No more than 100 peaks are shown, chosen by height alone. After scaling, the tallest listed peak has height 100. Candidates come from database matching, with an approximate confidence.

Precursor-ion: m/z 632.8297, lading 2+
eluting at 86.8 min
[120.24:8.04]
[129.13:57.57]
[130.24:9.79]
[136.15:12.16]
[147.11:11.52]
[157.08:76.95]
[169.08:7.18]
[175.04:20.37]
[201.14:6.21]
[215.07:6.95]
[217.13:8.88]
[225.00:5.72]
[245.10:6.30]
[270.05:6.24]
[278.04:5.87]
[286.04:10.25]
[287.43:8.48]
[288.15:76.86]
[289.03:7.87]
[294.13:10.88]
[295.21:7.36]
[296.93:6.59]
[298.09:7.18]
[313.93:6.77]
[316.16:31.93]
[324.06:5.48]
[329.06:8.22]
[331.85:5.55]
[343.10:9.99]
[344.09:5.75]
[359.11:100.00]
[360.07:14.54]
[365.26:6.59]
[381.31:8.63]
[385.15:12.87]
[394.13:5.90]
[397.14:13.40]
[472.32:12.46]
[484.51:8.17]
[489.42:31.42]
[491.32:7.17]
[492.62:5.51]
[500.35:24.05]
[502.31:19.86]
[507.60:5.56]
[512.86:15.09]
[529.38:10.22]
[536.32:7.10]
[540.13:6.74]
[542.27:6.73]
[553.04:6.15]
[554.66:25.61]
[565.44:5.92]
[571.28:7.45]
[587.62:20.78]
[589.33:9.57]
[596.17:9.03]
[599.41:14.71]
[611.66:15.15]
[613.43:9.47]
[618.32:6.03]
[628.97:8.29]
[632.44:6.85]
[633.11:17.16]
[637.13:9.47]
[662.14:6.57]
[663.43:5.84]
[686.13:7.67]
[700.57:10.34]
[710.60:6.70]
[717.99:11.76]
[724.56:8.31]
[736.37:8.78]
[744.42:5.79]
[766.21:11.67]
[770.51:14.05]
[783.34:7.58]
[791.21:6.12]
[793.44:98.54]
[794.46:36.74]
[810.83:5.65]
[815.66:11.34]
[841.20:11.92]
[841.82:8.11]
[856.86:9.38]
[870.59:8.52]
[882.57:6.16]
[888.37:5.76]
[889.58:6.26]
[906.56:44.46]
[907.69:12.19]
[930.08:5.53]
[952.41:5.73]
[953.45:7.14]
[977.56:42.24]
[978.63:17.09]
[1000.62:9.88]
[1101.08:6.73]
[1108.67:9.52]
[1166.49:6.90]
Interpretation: [Carbamyl]-IMALGFSHAFK [high]
Theoretical neutral mass: 1263.6434 Da
Precursor error: +1.1 ppm
Intensity explained: 53%
Backbone bonds with an ion: 10 of 10
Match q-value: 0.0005
Taxon: Methylorubrum extorquens
Residues the ladder does not order: none
Interpreted peaks: [(120.24, "imm(F)"), (129.13, "a1"), (147.11, "y1"), (157.08, "b1"), (288.15, "b2"), (294.13, "y2"), (359.11, "b3"), (360.07, "b3 13C"), (365.26, "y3"), (397.14, "y7²⁺"), (472.32, "b4"), (489.42, "y9²⁺"), (502.31, "y4"), (529.38, "b5"), (571.28, "y5-H2O"), (589.33, "y5"), (736.37, "y6"), (793.44, "y7"), (794.46, "y7 13C"), (882.57, "b8-H2O"), (889.58, "y8-NH3"), (906.56, "y8"), (907.69, "y8 13C"), (953.45, "b9-H2O"), (977.56, "y9"), (978.63, "y9 13C"), (1108.67, "y10")]

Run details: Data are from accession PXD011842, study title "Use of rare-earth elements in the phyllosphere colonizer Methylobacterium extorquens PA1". This one is from Methylorubrum extorquens PA1. Recorded for this sample: strain: PA1; material: bacterial cells. Enzymatic digestion was performed using trypsin. Fragmentation was carried out by HCD, with Orbitrap Fusion as the instrument. MS2 resolution: low (0.5 m/z tolerance).